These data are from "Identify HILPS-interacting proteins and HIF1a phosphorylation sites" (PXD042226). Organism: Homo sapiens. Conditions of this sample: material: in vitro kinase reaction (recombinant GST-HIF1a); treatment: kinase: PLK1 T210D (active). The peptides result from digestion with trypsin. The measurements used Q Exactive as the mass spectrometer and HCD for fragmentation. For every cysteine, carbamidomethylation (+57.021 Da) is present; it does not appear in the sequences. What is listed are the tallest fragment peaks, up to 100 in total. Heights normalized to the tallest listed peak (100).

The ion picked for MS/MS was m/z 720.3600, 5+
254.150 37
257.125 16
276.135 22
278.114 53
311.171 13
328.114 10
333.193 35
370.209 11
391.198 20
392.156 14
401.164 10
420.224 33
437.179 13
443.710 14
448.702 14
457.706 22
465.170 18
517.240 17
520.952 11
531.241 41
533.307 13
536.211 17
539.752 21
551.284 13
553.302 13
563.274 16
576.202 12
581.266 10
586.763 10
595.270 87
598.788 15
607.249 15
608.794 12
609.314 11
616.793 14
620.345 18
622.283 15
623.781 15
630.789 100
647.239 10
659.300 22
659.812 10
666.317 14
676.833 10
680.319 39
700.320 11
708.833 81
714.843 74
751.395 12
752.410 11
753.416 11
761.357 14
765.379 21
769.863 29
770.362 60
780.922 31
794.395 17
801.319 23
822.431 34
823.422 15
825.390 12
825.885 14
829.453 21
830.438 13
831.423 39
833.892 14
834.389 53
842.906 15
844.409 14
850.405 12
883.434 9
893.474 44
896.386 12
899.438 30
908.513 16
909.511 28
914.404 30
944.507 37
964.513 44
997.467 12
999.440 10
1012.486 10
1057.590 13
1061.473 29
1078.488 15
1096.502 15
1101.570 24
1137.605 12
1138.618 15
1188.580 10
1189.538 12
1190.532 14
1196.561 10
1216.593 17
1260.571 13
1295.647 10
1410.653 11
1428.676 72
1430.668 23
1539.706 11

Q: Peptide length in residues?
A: Number of residues: 33.

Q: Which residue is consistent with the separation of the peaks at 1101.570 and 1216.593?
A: The step is 115.023; aspartate (D) has residue mass 115.027 and matches it.

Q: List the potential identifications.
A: KM(+15.99)EHDGSLFQAVGIGTLLQQPDDHAATTSLSWK, 0.99

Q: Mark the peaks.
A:
257.125	QQ internal
276.135	b2
328.114	PDD internal
333.193	y2
370.209	LQQ internal
392.156	b7-H2O^2+
401.164	b7^2+
420.224	y3
448.702	b8-H2O^2+
457.706	b8^2+
465.170	PDDH internal
531.241	b9^2+
533.307	y4
536.211	PDDHA internal
551.284	y10^2+
563.274	b16^3+
595.270	b10^2+
607.249	PDDHAA internal
620.345	y5
630.789	b11^2+
666.317	y12^2+
680.319	b12^2+
700.320	b13-NH3^2+
708.833	b13^2+
714.843	y13^2+
765.379	b14^2+
769.863	y14-H2O^2+
770.362	y14-NH3^2+
801.319	b7
822.431	y7
833.892	y15-H2O^2+
834.389	y15-NH3^2+
842.906	y15^2+
844.409	b16^2+
850.405	b8-CH4SO
893.474	y8
896.386	b8-H2O
899.438	y16^2+
914.404	b8
964.513	y9
1061.473	b9
1101.570	y10
1189.538	b10
1190.532	b10 13C
1216.593	y11
1260.571	b11
1295.647	b12-CH4SO
1410.653	y13-H2O
1428.676	y13
1539.706	y14-NH3

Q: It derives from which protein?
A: Hypoxia-inducible factor 1-alpha (HIF1A, Q16665), residues 721 to 753.

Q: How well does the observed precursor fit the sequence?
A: The computed m/z is 720.3587; the error is therefore +1.9 ppm.

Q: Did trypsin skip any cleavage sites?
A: Yes; the enzyme missed 1, after K1.